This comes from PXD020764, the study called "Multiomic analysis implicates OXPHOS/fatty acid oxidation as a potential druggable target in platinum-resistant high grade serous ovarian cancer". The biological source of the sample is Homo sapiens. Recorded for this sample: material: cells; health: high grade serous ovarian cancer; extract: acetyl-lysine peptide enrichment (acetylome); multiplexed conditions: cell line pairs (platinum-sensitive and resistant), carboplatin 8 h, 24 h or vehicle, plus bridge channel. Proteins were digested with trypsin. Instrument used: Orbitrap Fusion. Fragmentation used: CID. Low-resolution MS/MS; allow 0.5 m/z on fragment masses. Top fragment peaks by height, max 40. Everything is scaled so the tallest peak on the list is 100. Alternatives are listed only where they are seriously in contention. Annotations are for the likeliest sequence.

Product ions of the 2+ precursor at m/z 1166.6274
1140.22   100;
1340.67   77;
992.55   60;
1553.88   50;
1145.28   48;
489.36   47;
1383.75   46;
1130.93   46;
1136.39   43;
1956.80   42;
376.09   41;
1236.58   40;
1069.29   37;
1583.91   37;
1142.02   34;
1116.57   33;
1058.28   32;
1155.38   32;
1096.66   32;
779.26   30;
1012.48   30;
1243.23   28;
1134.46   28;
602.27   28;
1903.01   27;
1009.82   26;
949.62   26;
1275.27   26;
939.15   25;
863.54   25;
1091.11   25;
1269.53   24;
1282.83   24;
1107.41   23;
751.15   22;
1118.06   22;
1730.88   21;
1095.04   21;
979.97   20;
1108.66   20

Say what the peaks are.
376.09 -> y1 | 489.36 -> y2 | 602.27 -> y3 | 863.54 -> y5 | 992.55 -> y6 | 1107.41 -> y7 | 1236.58 -> y8 | 1383.75 -> y9 | 1553.88 -> y10 | 1903.01 -> y13 | 779.26 -> b5 | 949.62 -> b6 | 1096.66 -> b7 | 1340.67 -> b9 | 1583.91 -> b11 | 1730.88 -> b12 | 1956.80 -> b14

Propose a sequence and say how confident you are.
[TMT6plex]-SIYGEK[Acetyl]FEDENFILK[TMT6plex] [secure]